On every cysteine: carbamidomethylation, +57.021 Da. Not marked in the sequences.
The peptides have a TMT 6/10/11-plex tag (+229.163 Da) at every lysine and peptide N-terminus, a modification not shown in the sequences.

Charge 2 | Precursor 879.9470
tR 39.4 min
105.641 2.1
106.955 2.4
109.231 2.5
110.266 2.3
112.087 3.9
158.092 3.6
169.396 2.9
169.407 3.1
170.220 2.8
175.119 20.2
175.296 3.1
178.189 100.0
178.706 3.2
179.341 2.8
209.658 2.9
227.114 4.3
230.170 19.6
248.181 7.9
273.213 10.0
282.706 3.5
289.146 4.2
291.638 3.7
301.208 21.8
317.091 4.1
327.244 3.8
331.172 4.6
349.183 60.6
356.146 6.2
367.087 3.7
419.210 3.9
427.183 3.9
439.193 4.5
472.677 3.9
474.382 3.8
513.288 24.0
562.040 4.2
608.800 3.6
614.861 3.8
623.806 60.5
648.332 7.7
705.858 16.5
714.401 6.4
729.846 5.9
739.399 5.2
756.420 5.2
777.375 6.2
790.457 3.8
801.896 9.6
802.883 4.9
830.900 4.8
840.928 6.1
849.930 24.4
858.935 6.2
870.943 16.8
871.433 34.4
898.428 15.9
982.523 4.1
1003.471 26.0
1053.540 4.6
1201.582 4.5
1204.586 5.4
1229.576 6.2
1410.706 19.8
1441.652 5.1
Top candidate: APDSRPEEALDSSR [very strong, 99%]
Mods: only the fixed ones
Elemental formula: C69[13C]4H120N21[15N]O28
Theoretical neutral mass: 1757.8747 Da
Precursor mass error: +2.7 ppm
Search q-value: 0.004
Organism: Homo sapiens
Fragment assignments: 112.087 (imm(R-NH3)) | 158.092 (y1-NH3) | 175.119 (y1) | 230.170 (tag ion) | 273.213 (a1) | 301.208 (b1) | 331.172 (y3-H2O) | 349.183 (y3) | 356.146 (PEE internal) | 427.183 (PEEA internal) | 513.288 (b3) | 623.806 (y11++) | 648.332 (y6) | 705.858 (b11++) | 729.846 (y13++) | 739.399 (b5-NH3) | 756.420 (b5) | 777.375 (y7) | 870.943 (precursor-H2O++) | 871.433 (precursor-NH3++) | 982.523 (b7) | 1003.471 (y9) | 1229.576 (y11-NH3) | 1410.706 (b11) | 1441.652 (y13-NH3)

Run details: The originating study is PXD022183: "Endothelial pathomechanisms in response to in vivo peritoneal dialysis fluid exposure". The origin of the sample is Homo sapiens. Peptides were generated by digestion with trypsin. These are HCD spectra acquired on Q Exactive.